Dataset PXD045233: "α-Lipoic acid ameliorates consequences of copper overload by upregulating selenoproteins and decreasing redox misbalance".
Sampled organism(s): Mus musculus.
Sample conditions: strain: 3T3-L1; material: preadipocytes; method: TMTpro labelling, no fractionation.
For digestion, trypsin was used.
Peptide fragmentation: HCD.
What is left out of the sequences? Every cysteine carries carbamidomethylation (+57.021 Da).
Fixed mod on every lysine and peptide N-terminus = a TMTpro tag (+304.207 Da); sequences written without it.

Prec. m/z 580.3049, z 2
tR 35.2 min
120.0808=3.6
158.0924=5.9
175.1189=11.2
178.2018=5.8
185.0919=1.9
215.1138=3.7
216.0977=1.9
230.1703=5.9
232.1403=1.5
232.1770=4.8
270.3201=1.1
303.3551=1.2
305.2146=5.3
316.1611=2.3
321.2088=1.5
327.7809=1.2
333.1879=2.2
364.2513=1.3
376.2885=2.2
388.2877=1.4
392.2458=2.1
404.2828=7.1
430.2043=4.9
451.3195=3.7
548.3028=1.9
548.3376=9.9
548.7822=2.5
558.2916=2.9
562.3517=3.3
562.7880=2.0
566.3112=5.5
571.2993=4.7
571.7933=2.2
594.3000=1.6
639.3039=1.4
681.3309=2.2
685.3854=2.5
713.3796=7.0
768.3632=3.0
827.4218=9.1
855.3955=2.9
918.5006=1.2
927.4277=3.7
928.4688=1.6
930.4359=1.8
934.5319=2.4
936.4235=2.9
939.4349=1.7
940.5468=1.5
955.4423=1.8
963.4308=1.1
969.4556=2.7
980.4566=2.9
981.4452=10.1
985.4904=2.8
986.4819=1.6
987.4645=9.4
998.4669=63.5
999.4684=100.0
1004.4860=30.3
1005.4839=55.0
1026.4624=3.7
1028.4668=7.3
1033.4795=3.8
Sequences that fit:
#1 SSSFNTGR, 0.99
Modifications: only the fixed ones | Calculated mass: 1158.5954 Da | Intensity explained: 19% | Source protein: GDP-mannose 4,6 dehydratase (Gmds, Q8K0C9) | Residues: 57-64 | Measured neutral mass: 1158.595 Da | Stretches of unproven order: none
Peaks accounted for:
immonium F	120.0808
y1-NH3	158.0924
y1	175.1189
y2-NH3	215.1138
y2	232.1403
tag ion	305.2146
y3-NH3	316.1611
y3	333.1879
a1	364.2513
b1	392.2458
y4-NH3	430.2043
b3-H2O	548.3028
b3	566.3112
precursor-H2O^2	571.2993
precursor-NH3^2	571.7933
y5	594.3000
y6	681.3309
a4	685.3854
b4	713.3796
y7	768.3632
b5	827.4218
b6	928.4688
b7	985.4904